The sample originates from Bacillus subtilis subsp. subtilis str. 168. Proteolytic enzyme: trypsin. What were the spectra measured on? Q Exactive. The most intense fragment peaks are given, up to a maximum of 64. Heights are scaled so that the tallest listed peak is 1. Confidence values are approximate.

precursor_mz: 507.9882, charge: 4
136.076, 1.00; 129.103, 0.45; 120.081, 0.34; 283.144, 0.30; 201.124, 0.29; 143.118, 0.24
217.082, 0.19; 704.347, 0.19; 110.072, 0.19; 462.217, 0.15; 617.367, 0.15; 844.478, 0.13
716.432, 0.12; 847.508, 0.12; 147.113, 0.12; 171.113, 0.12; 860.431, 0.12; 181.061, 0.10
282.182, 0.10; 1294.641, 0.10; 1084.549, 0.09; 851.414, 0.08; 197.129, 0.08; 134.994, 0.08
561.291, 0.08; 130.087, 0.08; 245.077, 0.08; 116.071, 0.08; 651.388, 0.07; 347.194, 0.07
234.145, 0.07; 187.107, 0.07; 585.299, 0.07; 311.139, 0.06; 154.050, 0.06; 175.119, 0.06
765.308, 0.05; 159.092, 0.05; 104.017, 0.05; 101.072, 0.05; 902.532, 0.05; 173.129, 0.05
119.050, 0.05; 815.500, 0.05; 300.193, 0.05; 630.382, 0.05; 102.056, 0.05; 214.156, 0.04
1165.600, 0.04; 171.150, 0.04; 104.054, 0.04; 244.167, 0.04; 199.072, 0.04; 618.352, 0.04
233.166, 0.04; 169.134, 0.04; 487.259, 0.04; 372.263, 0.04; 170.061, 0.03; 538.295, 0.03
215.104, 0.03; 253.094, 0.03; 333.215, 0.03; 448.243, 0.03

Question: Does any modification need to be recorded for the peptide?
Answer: No, none to report.

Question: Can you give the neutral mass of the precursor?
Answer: M = (m/z − 1.00728) × 4 = 2027.924 Da.

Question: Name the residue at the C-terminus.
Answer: Lysine (K).

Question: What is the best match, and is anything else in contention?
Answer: DEYKNDYQLFQHDVSK
Estimated confidence: 99%

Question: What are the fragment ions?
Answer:
ion	m/z
imm. Q	101.072
imm. E	102.056
imm. H	110.072
imm. F	120.081
y1-18	129.103
y1-17	130.087
imm. Y	136.076
y1	147.113
a2	217.082
y2	234.145
b2	245.077
y3	333.215
y4	448.243
y8^2	487.259
y5	585.299
b6	765.308
y7	860.431
y9-17	1084.549

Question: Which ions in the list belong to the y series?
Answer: y1, y2, y3, y4, y5, y7 and y8.

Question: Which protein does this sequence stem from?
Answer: Uncharacterized protein YxjG (yxjG, P42318), residues 164 to 179.